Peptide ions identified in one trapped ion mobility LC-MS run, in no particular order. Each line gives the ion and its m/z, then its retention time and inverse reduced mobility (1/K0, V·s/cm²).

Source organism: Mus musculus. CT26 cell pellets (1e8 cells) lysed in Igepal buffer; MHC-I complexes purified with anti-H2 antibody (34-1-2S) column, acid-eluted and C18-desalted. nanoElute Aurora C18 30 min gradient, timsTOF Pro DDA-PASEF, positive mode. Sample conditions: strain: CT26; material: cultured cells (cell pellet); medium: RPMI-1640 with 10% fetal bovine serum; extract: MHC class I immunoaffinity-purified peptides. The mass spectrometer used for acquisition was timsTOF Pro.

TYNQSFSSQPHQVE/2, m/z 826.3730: 13.0 min, 1/K0 1.071
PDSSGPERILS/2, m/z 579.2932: 21.7 min, 1/K0 0.888
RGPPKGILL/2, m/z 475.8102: 14.3 min, 1/K0 0.849
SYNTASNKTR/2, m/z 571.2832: 3.7 min, 1/K0 0.918
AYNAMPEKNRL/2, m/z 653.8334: 11.7 min, 1/K0 1.012
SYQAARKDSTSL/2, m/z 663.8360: 9.4 min, 1/K0 0.982
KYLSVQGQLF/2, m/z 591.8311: 21.6 min, 1/K0 0.933
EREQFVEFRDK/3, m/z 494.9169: 12.4 min, 1/K0 0.797
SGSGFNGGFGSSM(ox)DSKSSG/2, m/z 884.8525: 12.9 min, 1/K0 1.097
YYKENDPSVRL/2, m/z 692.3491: 13.4 min, 1/K0 1.019
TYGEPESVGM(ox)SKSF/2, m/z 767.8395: 14.9 min, 1/K0 1.052
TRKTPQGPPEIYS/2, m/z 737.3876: 12.2 min, 1/K0 1.033
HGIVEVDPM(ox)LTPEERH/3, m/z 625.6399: 16.0 min, 1/K0 0.910
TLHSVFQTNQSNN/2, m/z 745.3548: 14.3 min, 1/K0 1.039
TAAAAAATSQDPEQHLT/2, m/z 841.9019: 13.5 min, 1/K0 1.100
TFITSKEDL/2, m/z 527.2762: 16.8 min, 1/K0 0.874
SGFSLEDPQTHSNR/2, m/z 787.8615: 13.4 min, 1/K0 1.086
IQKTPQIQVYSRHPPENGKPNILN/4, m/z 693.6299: 14.9 min, 1/K0 0.950
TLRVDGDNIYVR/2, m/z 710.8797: 16.2 min, 1/K0 1.040
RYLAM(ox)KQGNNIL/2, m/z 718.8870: 13.0 min, 1/K0 1.036
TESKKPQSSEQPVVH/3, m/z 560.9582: 3.3 min, 1/K0 0.854
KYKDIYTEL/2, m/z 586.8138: 16.4 min, 1/K0 0.955
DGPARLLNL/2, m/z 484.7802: 23.1 min, 1/K0 0.835
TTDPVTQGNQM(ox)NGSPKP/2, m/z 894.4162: 11.5 min, 1/K0 1.103
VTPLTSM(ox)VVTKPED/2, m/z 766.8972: 16.7 min, 1/K0 1.051
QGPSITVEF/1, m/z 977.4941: 24.7 min, 1/K0 1.052
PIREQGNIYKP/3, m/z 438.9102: 13.7 min, 1/K0 0.814
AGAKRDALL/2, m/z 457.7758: 8.4 min, 1/K0 0.829
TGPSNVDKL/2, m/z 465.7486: 11.7 min, 1/K0 0.804
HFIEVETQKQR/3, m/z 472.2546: 10.2 min, 1/K0 0.833
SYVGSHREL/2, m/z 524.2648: 9.4 min, 1/K0 0.887
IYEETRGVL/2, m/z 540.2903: 16.0 min, 1/K0 0.903
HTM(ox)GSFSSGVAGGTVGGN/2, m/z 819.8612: 13.6 min, 1/K0 1.085
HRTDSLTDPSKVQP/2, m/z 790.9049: 11.3 min, 1/K0 1.057
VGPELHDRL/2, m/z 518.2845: 13.0 min, 1/K0 0.867
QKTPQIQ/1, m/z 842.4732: 10.6 min, 1/K0 1.088
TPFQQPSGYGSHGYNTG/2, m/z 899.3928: 14.8 min, 1/K0 1.102
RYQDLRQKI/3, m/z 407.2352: 10.4 min, 1/K0 0.755
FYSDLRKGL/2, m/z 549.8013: 15.3 min, 1/K0 0.926
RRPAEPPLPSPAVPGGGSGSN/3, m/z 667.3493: 16.0 min, 1/K0 0.854
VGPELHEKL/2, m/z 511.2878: 12.8 min, 1/K0 0.867
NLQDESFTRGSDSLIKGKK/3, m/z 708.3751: 13.7 min, 1/K0 0.946
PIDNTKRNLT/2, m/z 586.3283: 10.8 min, 1/K0 0.960
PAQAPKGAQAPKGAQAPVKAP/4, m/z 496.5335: 11.7 min, 1/K0 0.889
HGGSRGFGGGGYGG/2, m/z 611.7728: 3.8 min, 1/K0 0.914
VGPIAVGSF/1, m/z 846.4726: 24.7 min, 1/K0 1.198
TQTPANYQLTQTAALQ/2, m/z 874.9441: 20.5 min, 1/K0 1.122
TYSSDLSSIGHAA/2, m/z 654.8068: 16.6 min, 1/K0 0.963
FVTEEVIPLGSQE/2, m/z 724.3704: 25.8 min, 1/K0 0.991
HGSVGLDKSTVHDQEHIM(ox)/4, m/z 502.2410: 10.7 min, 1/K0 0.898
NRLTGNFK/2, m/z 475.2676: 4.2 min, 1/K0 0.828
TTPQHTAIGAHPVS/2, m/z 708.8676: 10.1 min, 1/K0 1.000
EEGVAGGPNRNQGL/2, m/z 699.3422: 12.0 min, 1/K0 0.980
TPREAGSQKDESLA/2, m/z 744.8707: 3.7 min, 1/K0 1.033
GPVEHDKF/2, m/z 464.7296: 11.0 min, 1/K0 0.819
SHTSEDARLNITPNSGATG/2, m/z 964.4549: 13.3 min, 1/K0 1.164
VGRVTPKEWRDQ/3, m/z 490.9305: 11.8 min, 1/K0 0.825
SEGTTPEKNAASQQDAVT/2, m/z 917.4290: 10.7 min, 1/K0 1.120